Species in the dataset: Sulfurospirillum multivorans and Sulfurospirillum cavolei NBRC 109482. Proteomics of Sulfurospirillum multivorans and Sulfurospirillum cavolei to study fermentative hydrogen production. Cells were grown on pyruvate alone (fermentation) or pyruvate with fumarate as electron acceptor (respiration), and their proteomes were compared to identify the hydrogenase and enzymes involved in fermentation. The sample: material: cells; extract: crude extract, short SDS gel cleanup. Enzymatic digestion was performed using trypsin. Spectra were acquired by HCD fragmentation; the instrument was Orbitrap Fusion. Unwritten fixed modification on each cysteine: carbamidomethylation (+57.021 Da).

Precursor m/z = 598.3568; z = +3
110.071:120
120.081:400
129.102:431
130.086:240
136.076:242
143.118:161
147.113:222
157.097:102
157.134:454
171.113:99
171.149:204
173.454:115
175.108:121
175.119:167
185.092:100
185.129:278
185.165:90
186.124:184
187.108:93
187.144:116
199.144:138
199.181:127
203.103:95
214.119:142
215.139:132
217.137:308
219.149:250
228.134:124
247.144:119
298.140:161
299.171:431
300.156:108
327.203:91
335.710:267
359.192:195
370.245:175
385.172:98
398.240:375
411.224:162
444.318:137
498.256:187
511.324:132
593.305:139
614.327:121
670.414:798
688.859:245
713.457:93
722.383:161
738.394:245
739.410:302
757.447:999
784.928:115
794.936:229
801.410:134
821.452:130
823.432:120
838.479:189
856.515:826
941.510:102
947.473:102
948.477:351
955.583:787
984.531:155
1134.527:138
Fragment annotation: y1 +K (147.113), y3²⁺ +LI (187.144), y4 +A (444.318), y6 +PE (670.414), y6²⁺ (335.710), y7 +S (757.447), y8 +V (856.515), y9 +V (955.583), b2 +AL (185.129), b3 +N (299.171), b4 +V (398.240), b5 +I (511.324), b8 +GNG (739.410), b9 +V (838.479), y1-H2O (129.102), y1-NH3 (130.086), b8-NH3 (722.383), b9-NH3 (821.452), a2 (157.134), a4 (370.245), int(IG-CO) (143.118), int(GV) (157.097), int(IG) (171.113), int(VV-CO) (171.149), int(SP) (185.092), int(NV-CO) (186.124), int(VS) (187.108), int(VV) (199.144), int(NV) (214.119), int(LN) (228.134), int(PEA) (298.140), int(LNV) (327.203), int(SPEA) (385.172), int(PEAL) (411.224)
Suggested sequence: ALNVIGNGVVVSPEALIK
Confidence: 99%
Elemental formula: C81H141N21O24 | Calculated mass: 1792.0458 Da | Mass error: +1.5 ppm | Explained intensity: 65% | Bonds covered: 12 of 17 | From protein: Adenylosuccinate synthetase (purA, A0AA86AP15) | Protein's organism: Sulfurospirillum multivorans | Measured neutral mass: 1792.049 Da